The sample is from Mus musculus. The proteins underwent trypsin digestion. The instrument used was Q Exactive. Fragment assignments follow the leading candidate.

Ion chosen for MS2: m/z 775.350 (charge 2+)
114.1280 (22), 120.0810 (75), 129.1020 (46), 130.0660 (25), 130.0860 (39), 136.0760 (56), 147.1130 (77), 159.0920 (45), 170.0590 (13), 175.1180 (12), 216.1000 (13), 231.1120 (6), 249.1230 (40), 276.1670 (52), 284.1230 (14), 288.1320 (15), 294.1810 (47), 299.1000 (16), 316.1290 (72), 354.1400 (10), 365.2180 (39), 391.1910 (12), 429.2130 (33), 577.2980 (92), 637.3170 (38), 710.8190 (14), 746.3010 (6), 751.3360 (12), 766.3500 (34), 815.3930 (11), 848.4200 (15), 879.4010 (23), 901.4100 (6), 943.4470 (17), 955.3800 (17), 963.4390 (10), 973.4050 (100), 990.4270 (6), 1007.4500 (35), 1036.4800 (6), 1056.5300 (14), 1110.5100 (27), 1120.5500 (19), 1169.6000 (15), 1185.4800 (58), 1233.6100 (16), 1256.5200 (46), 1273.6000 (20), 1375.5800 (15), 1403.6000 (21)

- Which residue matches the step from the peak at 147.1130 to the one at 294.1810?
  With a residue mass of 147.0684, phenylalanine (F) matches the gap of 147.0680.

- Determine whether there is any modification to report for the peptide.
  None to report.

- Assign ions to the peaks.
  - y1 +K, 147.1130
- y2 +F, 294.1810
- y3 +A, 365.2180
- y5 +PD, 577.2980
- y7 +RD, 848.4200
- y8 +D, 963.4390
- y9 +F, 1110.5100
- y10 +Y, 1273.6000
- y11²⁺ +F, 710.8190
- b7, 973.4050
- b9 +PD, 1185.4800
- b10 +A, 1256.5200
- b11 +F, 1403.6000
- y1-H2O, 129.1020
- y1-NH3, 130.0860
- b7-H2O, 955.3800
- a2, 249.1230
- prec-H2O²⁺, 766.3500
- internal-PDA, 284.1230
- F immonium, 120.0810
- Y immonium, 136.0760

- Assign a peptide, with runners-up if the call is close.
  1. EFYFDRDPDAFK (firm)